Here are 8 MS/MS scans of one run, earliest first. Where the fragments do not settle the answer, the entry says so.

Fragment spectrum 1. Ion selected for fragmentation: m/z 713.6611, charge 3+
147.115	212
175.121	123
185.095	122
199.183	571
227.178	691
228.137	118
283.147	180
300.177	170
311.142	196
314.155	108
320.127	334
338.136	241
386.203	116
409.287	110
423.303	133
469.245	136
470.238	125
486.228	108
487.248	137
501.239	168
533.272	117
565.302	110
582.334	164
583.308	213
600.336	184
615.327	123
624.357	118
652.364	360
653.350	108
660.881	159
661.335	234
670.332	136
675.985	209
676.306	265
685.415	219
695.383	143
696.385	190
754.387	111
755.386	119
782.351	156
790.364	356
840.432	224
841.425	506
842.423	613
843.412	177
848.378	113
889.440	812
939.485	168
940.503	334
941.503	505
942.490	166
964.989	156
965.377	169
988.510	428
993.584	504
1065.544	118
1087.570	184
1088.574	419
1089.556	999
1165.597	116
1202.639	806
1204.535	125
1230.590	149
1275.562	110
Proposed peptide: IPSFMC[+57.0215]QAGDFTNHNGTGGK [0.75]
Neutral mass: 2137.961 Da
Assigned peaks: y1 147.115, y6 533.272, y7 670.332, y12 1204.535, y13 1275.562, y15^2 782.351

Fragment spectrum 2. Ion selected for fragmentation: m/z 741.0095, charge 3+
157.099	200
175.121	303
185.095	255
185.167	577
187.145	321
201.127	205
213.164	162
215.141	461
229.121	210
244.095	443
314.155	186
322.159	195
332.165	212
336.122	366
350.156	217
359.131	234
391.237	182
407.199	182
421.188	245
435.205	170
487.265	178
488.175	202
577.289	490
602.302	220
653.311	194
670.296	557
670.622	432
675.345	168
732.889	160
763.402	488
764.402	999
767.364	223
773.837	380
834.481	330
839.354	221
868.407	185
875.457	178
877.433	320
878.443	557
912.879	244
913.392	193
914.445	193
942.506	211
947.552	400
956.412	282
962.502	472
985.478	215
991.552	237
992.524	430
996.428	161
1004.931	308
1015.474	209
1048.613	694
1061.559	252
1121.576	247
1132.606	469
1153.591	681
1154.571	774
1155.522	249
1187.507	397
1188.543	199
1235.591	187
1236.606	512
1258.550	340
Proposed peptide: VIPSFMC[+57.0215]QAGDFTNHN[-17.0265]GTGGK [0.30]
Neutral mass: 2220.007 Da
Assigned peaks: y7 653.311, y8 767.364, y9 868.407, y10 1015.474, y12 1187.507, y13 1258.550, y15^2 773.837, y16^2 839.354, y17^2 912.879, y18^2 956.412, y19^2 1004.931, b2 213.164, b6 675.345, y19-17^2 996.428, b11-18 1188.543, a2 185.167

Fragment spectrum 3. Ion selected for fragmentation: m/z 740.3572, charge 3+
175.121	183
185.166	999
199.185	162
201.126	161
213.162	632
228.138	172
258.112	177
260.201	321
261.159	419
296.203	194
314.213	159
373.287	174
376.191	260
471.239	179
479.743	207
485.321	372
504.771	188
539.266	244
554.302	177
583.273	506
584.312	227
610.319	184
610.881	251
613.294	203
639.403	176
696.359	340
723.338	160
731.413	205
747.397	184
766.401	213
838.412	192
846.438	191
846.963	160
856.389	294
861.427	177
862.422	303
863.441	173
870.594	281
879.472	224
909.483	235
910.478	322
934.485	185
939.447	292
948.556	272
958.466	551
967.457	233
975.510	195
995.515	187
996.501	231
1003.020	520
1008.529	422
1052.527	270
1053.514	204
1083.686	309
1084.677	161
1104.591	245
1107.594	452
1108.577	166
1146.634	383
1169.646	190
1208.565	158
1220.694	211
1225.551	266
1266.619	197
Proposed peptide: GYIHLYDLETGTC[+57.0215]IYMNR [0.90]
PTMs: carbamidomethylation on C13; Cleavages seen: 8 of 17; Neutral mass: 2218.050 Da
Assigned peaks: y1 175.121, y4 583.273, y5 696.359, y6 856.389, b4 471.239, b6 747.397, b7 862.422, b8 975.510

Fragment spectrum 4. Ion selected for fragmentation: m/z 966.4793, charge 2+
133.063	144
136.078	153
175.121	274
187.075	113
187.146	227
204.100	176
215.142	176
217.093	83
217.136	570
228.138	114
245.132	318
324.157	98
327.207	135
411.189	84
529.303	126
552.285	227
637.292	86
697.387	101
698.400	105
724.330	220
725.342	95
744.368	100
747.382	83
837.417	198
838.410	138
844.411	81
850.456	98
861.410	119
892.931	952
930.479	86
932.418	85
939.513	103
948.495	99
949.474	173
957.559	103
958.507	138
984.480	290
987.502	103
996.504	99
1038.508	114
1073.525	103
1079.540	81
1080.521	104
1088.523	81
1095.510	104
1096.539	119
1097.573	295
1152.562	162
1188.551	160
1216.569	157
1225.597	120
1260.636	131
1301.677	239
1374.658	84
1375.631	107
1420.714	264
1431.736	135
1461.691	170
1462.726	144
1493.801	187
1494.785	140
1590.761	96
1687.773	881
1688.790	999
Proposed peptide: FPPESNYLFLGDYVDR [0.99]
PTMs: none; Cleavages seen: 12 of 15; Neutral mass: 1930.944 Da
Assigned peaks: y1 175.121, y4 552.285, y6 724.330, y7 837.417, y8 984.480, y9 1097.573, y10 1260.636, y11 1374.658, y12 1461.691, y13 1590.761, y14 1687.773, y14^2 844.411, y15^2 892.931, b2 245.132, b9 1095.510, y9-18 1079.540, y9-17 1080.521, a2 217.136, internal PPE 324.157, internal PPES 411.189, Imm-Y 136.078, y14 isotope 1688.790

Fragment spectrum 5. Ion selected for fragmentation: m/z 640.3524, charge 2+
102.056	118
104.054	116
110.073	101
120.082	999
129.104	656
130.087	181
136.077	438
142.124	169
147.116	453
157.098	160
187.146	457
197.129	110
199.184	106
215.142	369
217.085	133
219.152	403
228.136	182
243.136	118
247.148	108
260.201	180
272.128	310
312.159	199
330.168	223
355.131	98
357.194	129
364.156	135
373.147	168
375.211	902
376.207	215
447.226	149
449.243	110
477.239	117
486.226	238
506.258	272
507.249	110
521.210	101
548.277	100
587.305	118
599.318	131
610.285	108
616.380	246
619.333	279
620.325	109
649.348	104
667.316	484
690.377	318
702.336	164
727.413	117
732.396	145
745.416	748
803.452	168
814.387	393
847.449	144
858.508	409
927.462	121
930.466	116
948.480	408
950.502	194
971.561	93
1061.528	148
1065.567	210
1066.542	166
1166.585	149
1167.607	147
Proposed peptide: ITDFLALMPMK [0.99]
PTMs: none; Cleavages seen: 9 of 10; Neutral mass: 1278.690 Da
Assigned peaks: y1 147.116, y3 375.211, y4 506.258, y5 619.333, y6 690.377, y7 803.452, y8 950.502, y9 1065.567, y10 1166.585, b2 215.142, b3 330.168, b4 477.239, y1-18 129.104, y1-17 130.087, b2-18 197.129, b3-18 312.159, a2 187.146, a4 449.243, internal TDF 364.156, internal DFLA 447.226, Imm-M 104.054, Imm-F 120.082

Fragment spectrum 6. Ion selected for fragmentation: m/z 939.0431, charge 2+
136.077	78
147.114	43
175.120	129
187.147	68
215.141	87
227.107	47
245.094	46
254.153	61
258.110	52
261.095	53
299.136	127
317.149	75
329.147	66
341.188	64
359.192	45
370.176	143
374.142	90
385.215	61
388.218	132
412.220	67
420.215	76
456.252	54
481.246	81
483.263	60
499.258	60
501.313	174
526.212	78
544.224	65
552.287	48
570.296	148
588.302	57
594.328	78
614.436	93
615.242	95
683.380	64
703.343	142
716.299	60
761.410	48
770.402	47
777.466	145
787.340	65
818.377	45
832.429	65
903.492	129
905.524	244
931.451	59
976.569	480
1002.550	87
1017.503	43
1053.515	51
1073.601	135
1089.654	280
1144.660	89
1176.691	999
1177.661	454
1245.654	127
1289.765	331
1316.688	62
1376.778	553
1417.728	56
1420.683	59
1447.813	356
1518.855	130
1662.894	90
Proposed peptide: ITGSAASISLAQYLINVR [0.99]
PTMs: none; Cleavages seen: 12 of 17; Neutral mass: 1876.072 Da
Assigned peaks: y1 175.120, y4 501.313, y6 777.466, y7 905.524, y8 976.569, y9 1089.654, y10 1176.691, y11 1289.765, y12 1376.778, y13 1447.813, y14 1518.855, y16 1662.894, b2 215.141, b4 359.192, b7 588.302, b3-18 254.153, b4-18 341.188, b5-18 412.220, b6-18 483.263, b7-18 570.296, b8-18 683.380, b9-18 770.402, b13-18 1245.654, a2 187.147, internal TGSA 317.149, Imm-Y 136.077

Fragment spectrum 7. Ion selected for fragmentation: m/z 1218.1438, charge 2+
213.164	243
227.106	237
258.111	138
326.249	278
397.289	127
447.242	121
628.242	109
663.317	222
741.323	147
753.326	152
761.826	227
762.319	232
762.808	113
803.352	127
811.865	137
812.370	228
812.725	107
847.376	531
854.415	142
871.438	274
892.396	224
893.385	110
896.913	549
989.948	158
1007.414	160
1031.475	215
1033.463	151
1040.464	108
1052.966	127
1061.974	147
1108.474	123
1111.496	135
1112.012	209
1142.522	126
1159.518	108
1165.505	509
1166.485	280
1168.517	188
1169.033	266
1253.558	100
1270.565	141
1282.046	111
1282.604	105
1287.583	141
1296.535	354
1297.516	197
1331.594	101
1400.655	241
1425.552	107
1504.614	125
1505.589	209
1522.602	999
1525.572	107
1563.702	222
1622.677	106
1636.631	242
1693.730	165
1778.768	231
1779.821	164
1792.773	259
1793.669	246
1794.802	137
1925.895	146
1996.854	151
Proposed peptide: LVLIAFSQYLQQC[+57.0215]PFDEHVK [0.90]
PTMs: carbamidomethylation on C13; Cleavages seen: 9 of 19; Neutral mass: 2434.273 Da
Assigned peaks: y7 871.438, y8 1031.475, y9 1159.518, y10 1287.583, y11 1400.655, y12 1563.702, y15 1925.895, b2 213.164, b3 326.249, y7-17 854.415, y9-17 1142.522, y10-17 1270.565, y16-18^2 989.948

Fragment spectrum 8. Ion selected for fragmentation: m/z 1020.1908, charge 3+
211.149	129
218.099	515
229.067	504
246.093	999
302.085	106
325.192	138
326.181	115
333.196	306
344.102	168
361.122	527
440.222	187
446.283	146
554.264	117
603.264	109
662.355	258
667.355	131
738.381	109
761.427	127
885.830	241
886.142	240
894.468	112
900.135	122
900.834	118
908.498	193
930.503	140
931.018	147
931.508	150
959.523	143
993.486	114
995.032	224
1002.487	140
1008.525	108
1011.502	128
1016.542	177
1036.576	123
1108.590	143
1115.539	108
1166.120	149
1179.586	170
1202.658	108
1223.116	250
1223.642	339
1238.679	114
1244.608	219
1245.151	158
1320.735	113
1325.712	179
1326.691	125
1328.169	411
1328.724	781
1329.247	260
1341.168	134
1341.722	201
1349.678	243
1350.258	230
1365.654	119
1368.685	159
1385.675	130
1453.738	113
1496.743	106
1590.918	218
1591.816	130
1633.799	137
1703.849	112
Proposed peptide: no peptide assigned
Neutral mass: 3057.551 Da

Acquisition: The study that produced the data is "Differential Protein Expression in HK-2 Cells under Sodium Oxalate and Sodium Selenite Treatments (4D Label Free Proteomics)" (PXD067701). Origin (species): Homo sapiens. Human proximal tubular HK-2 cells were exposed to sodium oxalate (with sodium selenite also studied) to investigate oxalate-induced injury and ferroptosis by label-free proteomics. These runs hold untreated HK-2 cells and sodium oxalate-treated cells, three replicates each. Sample conditions: strain: HK-2; material: cells; treatment: sodium oxalate. The enzyme used for digestion was trypsin. Instrument used: Q Exactive. Fragmentation used: HCD.